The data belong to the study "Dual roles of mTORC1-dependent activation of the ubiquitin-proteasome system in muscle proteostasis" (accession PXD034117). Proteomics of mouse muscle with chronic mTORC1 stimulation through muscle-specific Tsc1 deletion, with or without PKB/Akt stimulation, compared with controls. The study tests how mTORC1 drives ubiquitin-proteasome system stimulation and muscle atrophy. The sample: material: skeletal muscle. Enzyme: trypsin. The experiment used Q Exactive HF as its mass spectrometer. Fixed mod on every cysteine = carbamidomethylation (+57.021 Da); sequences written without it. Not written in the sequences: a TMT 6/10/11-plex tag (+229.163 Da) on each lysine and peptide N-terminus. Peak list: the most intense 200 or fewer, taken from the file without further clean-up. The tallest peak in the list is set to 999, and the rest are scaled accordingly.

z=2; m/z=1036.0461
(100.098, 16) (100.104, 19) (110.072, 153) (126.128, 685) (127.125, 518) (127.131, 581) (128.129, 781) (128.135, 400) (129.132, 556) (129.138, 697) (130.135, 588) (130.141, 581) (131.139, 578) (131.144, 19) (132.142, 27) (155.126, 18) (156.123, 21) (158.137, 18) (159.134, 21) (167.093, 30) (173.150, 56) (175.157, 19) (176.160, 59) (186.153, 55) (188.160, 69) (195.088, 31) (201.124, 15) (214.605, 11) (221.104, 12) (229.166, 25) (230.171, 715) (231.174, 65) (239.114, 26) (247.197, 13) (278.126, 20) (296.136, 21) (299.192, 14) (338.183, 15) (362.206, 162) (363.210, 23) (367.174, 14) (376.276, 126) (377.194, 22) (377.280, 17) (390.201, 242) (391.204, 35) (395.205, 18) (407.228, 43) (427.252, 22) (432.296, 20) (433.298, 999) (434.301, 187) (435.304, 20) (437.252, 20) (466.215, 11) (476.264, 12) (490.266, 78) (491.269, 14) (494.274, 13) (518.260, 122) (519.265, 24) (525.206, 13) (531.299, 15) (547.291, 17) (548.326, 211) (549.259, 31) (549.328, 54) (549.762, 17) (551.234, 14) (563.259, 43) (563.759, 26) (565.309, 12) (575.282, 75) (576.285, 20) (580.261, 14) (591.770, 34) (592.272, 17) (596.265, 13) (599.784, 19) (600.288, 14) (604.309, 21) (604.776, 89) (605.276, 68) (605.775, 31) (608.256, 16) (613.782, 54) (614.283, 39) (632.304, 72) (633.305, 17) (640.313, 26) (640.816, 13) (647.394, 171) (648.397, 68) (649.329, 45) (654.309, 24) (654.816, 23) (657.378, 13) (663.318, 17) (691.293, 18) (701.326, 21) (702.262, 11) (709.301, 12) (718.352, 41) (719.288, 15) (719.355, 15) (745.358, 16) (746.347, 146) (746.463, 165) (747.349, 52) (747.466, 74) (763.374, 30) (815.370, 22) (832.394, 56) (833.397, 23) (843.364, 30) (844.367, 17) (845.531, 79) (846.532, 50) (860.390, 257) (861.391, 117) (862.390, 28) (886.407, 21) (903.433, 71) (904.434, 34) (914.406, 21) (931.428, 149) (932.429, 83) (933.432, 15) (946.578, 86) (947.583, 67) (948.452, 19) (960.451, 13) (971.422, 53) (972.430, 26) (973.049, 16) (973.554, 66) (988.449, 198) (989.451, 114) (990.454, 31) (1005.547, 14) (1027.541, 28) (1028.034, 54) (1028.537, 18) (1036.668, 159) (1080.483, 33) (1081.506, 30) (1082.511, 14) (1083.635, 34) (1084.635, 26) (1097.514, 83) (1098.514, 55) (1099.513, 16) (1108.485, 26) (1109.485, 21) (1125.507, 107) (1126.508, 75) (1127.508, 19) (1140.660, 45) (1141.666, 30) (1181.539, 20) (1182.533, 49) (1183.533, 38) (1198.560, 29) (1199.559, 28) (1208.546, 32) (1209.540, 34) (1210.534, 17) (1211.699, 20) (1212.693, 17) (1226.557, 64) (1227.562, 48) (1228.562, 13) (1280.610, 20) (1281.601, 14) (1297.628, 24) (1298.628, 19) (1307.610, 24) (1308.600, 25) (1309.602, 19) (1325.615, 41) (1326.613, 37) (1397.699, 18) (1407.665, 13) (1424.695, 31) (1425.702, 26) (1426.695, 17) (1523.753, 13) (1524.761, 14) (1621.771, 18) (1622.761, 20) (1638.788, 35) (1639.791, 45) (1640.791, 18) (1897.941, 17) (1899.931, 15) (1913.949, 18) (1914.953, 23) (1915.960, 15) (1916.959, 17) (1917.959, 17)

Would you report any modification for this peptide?
No reportable modification.

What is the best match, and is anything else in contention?
CQGGNNAGHTVVVDGK (prob. 99%)

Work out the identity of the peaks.
- 110.07: imm H
- 126.13: tag reporter
- 127.13: tag reporter
- 127.13: tag reporter
- 128.13: tag reporter
- 128.14: tag reporter
- 129.13: tag reporter
- 129.14: tag reporter
- 130.14: tag reporter
- 130.14: tag reporter
- 131.14: tag reporter
- 131.14: tag reporter
- 132.14: tag reporter isotope
- 167.09: int(GH-CO)
- 195.09: int(GH)
- 201.12: int(TV)
- 221.10: int(HT-H2O)
- 230.17: intact tag
- 231.17: intact tag isotope
- 239.11: int(HT)
- 278.13: int(GHT-H2O)
- 296.14: int(GHT)
- 338.18: int(HTV)
- 362.21: a1
- 363.21: a1 isotope
- 367.17: int(AGHT)
- 376.28: y1
- 377.28: y1 isotope
- 390.20: b1
- 391.20: b1 isotope
- 395.21: int(GHTV)
- 433.30: y2
- 434.30: y2 isotope
- 435.30: y2 2nd isotope
- 437.25: int(HTVV)
- 490.27: a2
- 491.27: a2 isotope
- 518.26: b2
- 519.27: b2 isotope
- 531.30: y3-NH3
- 547.29: a3
- 548.33: y3
- 549.33: y3 isotope
- 563.26: b9++
- 563.76: b9++ isotope
- 575.28: b3
- 576.29: b3 isotope
- 604.31: a4
- 604.78: b10-H2O++
- 605.28: b10-H2O++ isotope
- 605.78: b10-H2O++ 2nd isotope
- 613.78: b10++
- 614.28: b10++ isotope
- 632.30: b4
- 633.31: b4 isotope
- 647.39: y4
- 648.40: y4 isotope
- 654.31: b11-H2O++
- 654.82: b11-H2O++ isotope
- 663.32: b11++
- 718.35: a5
- 719.36: a5 isotope
- 746.35: b5
- 746.46: y5
- 747.35: b5 isotope
- 747.47: y5 isotope
- 832.39: a6
- 833.40: a6 isotope
- 843.36: b6-NH3
- 844.37: b6-NH3 isotope
- 845.53: y6
- 846.53: y6 isotope
- 860.39: b6
- 861.39: b6 isotope
- 862.39: b6 2nd isotope
- 903.43: a7
- 904.43: a7 isotope
- 914.41: b7-NH3
- 931.43: b7
- 932.43: b7 isotope
- 933.43: b7 2nd isotope
- 946.58: y7
- 947.58: y7 isotope
- 960.45: a8
- 971.42: b8-NH3
- 972.43: b8-NH3 isotope
- 988.45: b8
- 989.45: b8 isotope
- 990.45: b8 2nd isotope
- 1083.64: y8
- 1084.64: y8 isotope
- 1097.51: a9
- 1098.51: a9 isotope
- 1099.51: a9 2nd isotope
- 1108.49: b9-NH3
- 1109.49: b9-NH3 isotope
- 1125.51: b9
- 1126.51: b9 isotope
- 1127.51: b9 2nd isotope
- 1140.66: y9
- 1141.67: y9 isotope
- 1198.56: a10
- 1199.56: a10 isotope
- 1208.55: b10-H2O
- 1209.54: b10-NH3
- 1210.53: b10-NH3 isotope
- 1211.70: y10
- 1212.69: y10 isotope
- 1226.56: b10
- 1227.56: b10 isotope
- 1228.56: b10 2nd isotope
- 1297.63: a11
- 1298.63: a11 isotope
- 1307.61: b11-H2O
- 1308.60: b11-NH3
- 1309.60: b11-NH3 isotope
- 1325.62: b11
- 1326.61: b11 isotope
- 1407.67: b12-NH3
- 1424.70: b12
- 1425.70: b12 isotope
- 1426.70: b12 2nd isotope
- 1523.75: b13
- 1524.76: b13 isotope
- 1621.77: b14-NH3
- 1622.76: b14-NH3 isotope
- 1638.79: b14
- 1639.79: b14 isotope
- 1640.79: b14 2nd isotope

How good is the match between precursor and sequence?
We calculate m/z 1036.0414, so the error is +4.6 ppm.

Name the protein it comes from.
Adenylosuccinate synthetase isozyme 1 (Adss1, P28650), residues 63 to 78.

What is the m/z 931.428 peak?
The ion observed at m/z 931.428 is b7. It represents the first 7 residues (CQGGNNA), charge 1+.

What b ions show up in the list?
b1, b2, b3, b4, b5, b6, b7, b8, b9, b10, b11, b12, b13 and b14.